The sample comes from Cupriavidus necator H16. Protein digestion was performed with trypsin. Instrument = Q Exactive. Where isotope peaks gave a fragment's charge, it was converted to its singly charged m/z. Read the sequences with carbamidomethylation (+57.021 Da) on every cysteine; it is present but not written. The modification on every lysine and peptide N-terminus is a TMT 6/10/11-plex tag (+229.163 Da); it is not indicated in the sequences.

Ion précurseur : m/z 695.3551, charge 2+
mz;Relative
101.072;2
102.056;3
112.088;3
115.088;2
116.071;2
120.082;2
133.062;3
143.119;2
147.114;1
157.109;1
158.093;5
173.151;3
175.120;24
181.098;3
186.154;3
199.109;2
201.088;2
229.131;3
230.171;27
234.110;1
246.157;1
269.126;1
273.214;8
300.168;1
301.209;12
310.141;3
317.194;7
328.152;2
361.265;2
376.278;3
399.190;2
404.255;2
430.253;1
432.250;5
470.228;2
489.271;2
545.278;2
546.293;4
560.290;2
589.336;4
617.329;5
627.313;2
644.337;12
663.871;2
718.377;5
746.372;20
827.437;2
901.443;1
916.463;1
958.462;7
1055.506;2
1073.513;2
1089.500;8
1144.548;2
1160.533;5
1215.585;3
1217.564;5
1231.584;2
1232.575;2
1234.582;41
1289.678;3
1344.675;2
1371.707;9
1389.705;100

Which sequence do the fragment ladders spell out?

Precursor neutral mass is 1388.696 Da (m/z 695.3551, charge state 2+).

From a start of water plus a proton (19.018), the y ions read from the C-terminal end:
y1 175.120: +156.102 = R
y2 246.157: +71.037 = A
y3 317.194: +71.037 = A
y ion 644.337: +327.143 = a gap, not read here
y ion 901.443: +257.106 = a gap, perhaps A + W, or E + Q
y ion 958.462: +57.019 = G
y ion 1089.500: +131.038 = M
From: last y ion; to: whole peptide (MH+); difference: 300.20 = A with the terminal +229.16

Beginning at a proton (1.007), read the b ions from the N-terminus:
b1 301.209: +300.202 = A with the terminal +229.16
b2 432.250: +131.041 = M
b3 489.271: +57.021 = G
b4 546.293: +57.022 = G
b5 617.329: +71.036 = A
b6 746.372: +129.043 = E
b ion 1073.513: +327.141 = a gap, not read here
b ion 1144.548: +71.035 = A
b ion 1215.585: +71.037 = A
MH+ less water exceeds the last b ion by 156.11, corresponding to R

Putting the steps together: AMGGAE[327.141 Da]AAR. This is not a full sequence.

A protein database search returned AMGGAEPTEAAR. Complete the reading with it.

- PTE: calculated 327.143, observed 327.141
Peptide mass: 1388.692 Da (calculated).

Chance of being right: 99%
Peak annotations: y1 at 175.120, y2 at 246.157, y3 at 317.194, y6 at 644.337, y9 at 901.443, y10 at 958.462, y11 at 1089.500, b1 at 301.209, b2 at 432.250, b3 at 489.271, b4 at 546.293, b5 at 617.329, b6 at 746.372, b9 at 1073.513, b10 at 1144.548, b11 at 1215.585, y1-H2O at 157.109, y1-NH3 at 158.093, y2-NH3 at 229.131, y3-NH3 at 300.168, y6-NH3 at 627.313, b9-H2O at 1055.506, a1 at 273.214, a2 at 404.255, a5 at 589.336, a6 at 718.377, precursor at 1389.705, EPT-H2O internal at 310.141, EPT internal at 328.152, AEPT internal at 399.190, PTEAA internal at 470.228, immonium E at 102.056, immonium R-NH3 at 112.088, whole tag at 230.171